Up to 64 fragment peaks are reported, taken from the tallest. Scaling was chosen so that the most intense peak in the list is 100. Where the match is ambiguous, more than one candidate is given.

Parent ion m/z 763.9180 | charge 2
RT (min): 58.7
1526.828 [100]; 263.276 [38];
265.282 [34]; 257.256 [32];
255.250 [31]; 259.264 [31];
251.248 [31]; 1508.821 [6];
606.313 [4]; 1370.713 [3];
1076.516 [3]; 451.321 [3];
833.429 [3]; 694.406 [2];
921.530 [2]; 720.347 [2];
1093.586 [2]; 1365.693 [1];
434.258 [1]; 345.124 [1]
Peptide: (+304.21)-EGDNIQDK(+304.21) (75%) / none of these (25%)
Peak labels:
m/z 451.32: y1
m/z 694.41: y3
m/z 921.53: y5
m/z 1093.59: y7
m/z 434.26: b1
m/z 606.31: b3
m/z 720.35: b4
m/z 833.43: b5
m/z 1076.52: b7
m/z 1526.83: precursor

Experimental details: The sample derives from Cricetulus griseus. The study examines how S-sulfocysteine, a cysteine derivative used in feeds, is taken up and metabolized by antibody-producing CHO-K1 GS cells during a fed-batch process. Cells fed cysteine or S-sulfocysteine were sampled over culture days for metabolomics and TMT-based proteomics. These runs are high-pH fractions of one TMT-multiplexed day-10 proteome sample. Sample details: run type: fraction series; strain: CHO-K1 GS; material: cells; extract: tryptic peptides, high pH reversed-phase fraction; fraction: fraction 1. The sample was digested using trypsin. Mass spectrometer: timsTOF Pro.